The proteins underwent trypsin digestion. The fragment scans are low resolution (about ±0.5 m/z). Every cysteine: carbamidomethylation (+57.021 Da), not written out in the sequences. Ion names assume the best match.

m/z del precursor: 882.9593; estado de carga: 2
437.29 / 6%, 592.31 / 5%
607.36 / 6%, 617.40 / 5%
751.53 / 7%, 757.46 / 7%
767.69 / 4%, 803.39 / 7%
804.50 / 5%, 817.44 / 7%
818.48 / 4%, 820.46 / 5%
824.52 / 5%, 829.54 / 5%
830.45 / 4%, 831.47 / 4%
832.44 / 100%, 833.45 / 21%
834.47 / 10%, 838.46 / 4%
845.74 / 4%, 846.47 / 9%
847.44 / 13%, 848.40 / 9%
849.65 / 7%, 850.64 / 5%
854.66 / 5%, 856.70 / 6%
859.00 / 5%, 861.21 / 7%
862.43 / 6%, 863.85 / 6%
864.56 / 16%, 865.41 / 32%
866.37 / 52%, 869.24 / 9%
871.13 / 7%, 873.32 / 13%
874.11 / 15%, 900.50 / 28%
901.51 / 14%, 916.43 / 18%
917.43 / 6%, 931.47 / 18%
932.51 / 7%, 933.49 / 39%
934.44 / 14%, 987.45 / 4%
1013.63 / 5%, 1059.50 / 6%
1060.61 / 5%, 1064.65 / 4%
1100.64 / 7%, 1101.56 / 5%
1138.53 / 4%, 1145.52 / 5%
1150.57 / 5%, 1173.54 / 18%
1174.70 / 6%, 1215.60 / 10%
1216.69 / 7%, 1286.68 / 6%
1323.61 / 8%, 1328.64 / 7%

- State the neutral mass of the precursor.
  Multiplying (m/z − 1.00728) by 2 gives a neutral mass of 1763.904 Da.

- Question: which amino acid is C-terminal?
  Arginine (R)

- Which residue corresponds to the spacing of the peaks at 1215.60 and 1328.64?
  The observed gap, 113.04, agrees with the residue mass of leucine or isoleucine (L/I), 113.08.

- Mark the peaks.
  - y3+, 437.29
- y5+, 607.36
- y7+, 832.44
- y8+, 931.47
- y9+, 1059.50
- y10+, 1173.54
- y11+, 1286.68
- y14++, 847.44
- b5+, 592.31
- b8+, 933.49
- b11+, 1215.60
- b12+, 1328.64
- b7-NH3+, 817.44
- b8-NH3+, 916.43
- p-H2O++, 874.11
- b7-NH3+ isotope, 818.48
- y7+ isotope, 833.45
- b8-NH3+ isotope, 917.43
- y8+ isotope, 932.51
- b8+ isotope, 934.44
- y9+ isotope, 1060.61
- y10+ isotope, 1174.70
- b11+ isotope, 1216.69

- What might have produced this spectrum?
  AYLMINQVPQGIFDR
Confidence: high, 99%

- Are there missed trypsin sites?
  No site was missed.

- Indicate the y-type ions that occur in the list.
  y3, y5, y7, y8, y9, y10, y11 and y14.

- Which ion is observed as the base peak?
  The identity of the m/z 832.44 peak is y7+: the last 7 residues (PQGIFDR), charge 1+.